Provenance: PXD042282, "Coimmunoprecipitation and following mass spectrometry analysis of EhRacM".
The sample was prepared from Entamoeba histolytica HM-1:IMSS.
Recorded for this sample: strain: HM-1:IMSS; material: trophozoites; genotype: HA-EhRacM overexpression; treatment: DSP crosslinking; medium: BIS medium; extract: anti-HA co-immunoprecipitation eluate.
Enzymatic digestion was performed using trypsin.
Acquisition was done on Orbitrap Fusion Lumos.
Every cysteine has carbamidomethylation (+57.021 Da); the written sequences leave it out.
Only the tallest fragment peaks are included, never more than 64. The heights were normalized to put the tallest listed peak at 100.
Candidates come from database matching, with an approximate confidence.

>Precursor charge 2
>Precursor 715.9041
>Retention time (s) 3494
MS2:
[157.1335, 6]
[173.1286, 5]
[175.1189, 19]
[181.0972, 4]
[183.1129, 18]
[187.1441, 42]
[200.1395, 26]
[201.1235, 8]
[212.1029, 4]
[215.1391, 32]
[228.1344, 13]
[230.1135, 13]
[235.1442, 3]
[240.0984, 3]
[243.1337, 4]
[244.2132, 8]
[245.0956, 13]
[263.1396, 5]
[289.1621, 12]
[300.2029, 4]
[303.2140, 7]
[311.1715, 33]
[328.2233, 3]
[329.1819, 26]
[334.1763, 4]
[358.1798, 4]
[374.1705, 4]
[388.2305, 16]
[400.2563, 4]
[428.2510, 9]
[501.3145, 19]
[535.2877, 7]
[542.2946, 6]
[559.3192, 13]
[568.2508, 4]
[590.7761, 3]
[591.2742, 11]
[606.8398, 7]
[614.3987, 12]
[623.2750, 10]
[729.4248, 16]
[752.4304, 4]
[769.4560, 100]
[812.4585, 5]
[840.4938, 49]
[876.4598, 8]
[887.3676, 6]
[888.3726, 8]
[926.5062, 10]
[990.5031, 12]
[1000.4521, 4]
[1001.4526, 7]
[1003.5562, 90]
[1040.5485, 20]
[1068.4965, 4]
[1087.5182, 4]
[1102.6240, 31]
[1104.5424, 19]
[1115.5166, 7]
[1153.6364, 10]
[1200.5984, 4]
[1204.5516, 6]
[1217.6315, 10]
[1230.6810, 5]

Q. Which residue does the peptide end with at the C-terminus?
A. Arginine [R].

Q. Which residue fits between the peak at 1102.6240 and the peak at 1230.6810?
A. A gap of 128.0570 fits glutamine (Q), residue mass 128.0586.

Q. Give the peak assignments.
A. 175.1189 -> y(1), 559.3192 -> y(5), 769.4560 -> y(7), 840.4938 -> y(8), 1003.5562 -> y(9), 1102.6240 -> y(10), 1230.6810 -> y(11), 201.1235 -> b(2), 329.1819 -> b(3), 428.2510 -> b(4), 542.2946 -> y(5)-17, 752.4304 -> y(7)-17, 606.8398 -> y(11)-18^2, 183.1129 -> b(2)-18, 311.1715 -> b(3)-18, 173.1286 -> a(2), 400.2563 -> a(4), 200.1395 -> internal-QV-28, 212.1029 -> internal-TQ-18, 228.1344 -> internal-QV, 230.1135 -> internal-TQ, 235.1442 -> internal-VY-28, 263.1396 -> internal-VY, 334.1763 -> internal-VYA

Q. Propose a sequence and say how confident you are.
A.
- VTQVYAPLPSVTR [99%]
Apparently also in the isolation window: TLLNNM[Oxidation]DIIVNR/2 at m/z 716.38, with 215.1391 -> b(2), 289.1621 -> y(2), 328.2233 -> b(3), 388.2305 -> y(3), 501.3145 -> y(4), 614.3987 -> y(5), 729.4248 -> y(6), 876.4598 -> y(7), 990.5031 -> y(8), 1104.5424 -> y(9), 1217.6315 -> y(10)